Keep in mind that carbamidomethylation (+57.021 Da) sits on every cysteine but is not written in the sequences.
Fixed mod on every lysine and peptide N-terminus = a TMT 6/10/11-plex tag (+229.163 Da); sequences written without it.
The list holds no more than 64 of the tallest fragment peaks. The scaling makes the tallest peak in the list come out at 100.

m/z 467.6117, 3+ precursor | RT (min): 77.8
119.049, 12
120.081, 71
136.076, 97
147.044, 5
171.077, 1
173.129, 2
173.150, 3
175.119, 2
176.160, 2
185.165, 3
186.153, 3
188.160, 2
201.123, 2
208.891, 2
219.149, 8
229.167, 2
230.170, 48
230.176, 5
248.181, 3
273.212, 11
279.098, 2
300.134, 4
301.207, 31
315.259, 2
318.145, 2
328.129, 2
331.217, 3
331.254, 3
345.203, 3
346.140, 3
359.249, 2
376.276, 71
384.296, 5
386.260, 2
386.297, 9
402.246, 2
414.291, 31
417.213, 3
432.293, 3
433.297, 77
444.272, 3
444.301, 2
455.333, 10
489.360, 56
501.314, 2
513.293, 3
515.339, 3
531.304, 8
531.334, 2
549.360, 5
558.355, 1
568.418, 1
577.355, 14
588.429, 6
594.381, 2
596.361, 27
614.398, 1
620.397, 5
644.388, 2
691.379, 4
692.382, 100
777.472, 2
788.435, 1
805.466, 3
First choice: AIYDIYGK
Assignment confidence: 0.99
Modified residues: only the fixed ones
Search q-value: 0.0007
Species: Homo sapiens
Marked peaks: 136.076 immonium Y; 230.170 whole tag; 273.212 a1; 279.098 int YD; 301.207 b1; 359.249 y1-17; 376.276 y1; 386.297 a2; 414.291 b2; 433.297 y2; 549.360 a3; 577.355 b3; 596.361 y3; 692.382 b4; 777.472 a5; 805.466 b5

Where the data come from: Taxonomy: Homo sapiens. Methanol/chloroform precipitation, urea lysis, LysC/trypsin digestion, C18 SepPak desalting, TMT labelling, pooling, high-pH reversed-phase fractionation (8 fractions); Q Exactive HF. The enzyme used for digestion was trypsin. Fragment spectra were generated by HCD and measured on Q Exactive HF.